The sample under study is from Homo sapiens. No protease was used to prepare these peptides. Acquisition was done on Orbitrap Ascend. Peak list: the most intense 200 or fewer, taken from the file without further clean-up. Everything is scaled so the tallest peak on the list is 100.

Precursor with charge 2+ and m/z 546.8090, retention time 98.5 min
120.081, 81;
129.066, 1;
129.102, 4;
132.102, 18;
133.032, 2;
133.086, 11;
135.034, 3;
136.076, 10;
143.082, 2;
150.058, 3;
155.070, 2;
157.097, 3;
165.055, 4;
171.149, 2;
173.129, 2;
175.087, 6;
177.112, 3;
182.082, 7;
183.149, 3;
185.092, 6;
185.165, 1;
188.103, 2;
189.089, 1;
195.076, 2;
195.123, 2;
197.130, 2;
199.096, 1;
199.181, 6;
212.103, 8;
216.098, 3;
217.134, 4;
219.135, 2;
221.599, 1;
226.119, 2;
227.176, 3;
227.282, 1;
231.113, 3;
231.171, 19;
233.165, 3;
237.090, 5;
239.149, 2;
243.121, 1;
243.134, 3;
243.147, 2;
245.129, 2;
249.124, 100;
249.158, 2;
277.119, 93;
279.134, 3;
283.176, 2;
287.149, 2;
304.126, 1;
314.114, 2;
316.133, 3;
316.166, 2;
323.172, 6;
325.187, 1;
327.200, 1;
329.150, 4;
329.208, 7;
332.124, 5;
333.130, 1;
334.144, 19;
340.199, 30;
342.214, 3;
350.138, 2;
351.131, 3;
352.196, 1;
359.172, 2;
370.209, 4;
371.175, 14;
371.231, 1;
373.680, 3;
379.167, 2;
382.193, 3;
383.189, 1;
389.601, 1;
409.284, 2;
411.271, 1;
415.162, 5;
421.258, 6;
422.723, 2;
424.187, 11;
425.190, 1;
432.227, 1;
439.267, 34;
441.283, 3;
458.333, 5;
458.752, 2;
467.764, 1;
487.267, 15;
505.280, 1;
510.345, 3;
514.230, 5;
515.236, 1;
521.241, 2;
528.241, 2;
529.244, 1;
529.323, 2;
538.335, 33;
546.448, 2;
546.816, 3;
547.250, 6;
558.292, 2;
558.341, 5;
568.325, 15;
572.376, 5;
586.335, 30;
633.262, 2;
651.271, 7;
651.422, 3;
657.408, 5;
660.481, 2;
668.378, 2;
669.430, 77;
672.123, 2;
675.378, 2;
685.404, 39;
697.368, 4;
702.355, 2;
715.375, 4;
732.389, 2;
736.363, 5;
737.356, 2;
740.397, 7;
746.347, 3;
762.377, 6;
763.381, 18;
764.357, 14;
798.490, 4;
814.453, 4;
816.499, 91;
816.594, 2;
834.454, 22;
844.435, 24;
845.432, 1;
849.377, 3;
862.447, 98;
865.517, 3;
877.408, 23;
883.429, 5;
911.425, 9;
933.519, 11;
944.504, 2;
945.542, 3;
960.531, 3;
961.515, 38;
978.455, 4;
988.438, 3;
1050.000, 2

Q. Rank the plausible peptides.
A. {"FEFPNKVVL": 0.99}

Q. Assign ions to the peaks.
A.
mz,ion
132.10,y1
231.17,y2
458.33,y4
572.38,y5
669.43,y6
816.50,y7
945.54,y8
277.12,b2
424.19,b3
521.24,b4
763.38,b6
382.19,b6++
862.45,b7
961.52,b8
746.35,b6-NH3
373.68,b6-NH3++
844.44,b7-H2O
422.72,b7-H2O++
249.12,a2
834.45,a7
933.52,a8
212.10,int PN
217.13,int FP-CO
243.15,int NK
245.13,int FP
340.20,int PNK
342.21,int NKV
359.17,int FPN
439.27,int PNKV
441.28,int NKVV
487.27,int FPNK
538.34,int PNKVV
120.08,imm F
425.19,b3 isotope
845.43,b7-H2O isotope

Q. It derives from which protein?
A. Solute carrier family 35 member F5 (SLC35F5, Q8WV83), residues 389 to 397.